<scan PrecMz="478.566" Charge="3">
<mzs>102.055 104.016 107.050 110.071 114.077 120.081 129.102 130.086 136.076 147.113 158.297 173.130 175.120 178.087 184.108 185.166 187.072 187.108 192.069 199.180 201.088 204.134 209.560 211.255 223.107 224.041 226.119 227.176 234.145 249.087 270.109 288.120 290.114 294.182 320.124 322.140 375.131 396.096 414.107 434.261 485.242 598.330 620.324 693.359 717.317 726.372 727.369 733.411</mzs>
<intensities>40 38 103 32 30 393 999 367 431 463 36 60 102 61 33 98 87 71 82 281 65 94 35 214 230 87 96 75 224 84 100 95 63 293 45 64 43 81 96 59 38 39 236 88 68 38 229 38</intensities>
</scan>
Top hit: SYAESYLGETVSK (98%)
Modified residues: none
Elemental formula: C63H96N14O24
Calculated mass: 1432.6722 Da
Share of listed intensity explained: 50%
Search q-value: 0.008
Source protein: Chaperone protein DnaK (dnaK, P17820)
Neutral mass: 1432.676 Da
Peak assignments: y1 (147.113), y2 (234.145), y4 (434.261), y6 (620.324), y7 (733.411), b3 (322.140), y1-H2O (129.102), y1-NH3 (130.086), a2 (223.107), int AES-H2O (270.109), int AES (288.120), imm. E (102.055), imm. Y (136.076)

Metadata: The analysed material came from Bacillus subtilis subsp. subtilis str. 168. Experimental condition: strain: 168. Enzymatic digestion was performed using trypsin. Acquisition was done on Q Exactive.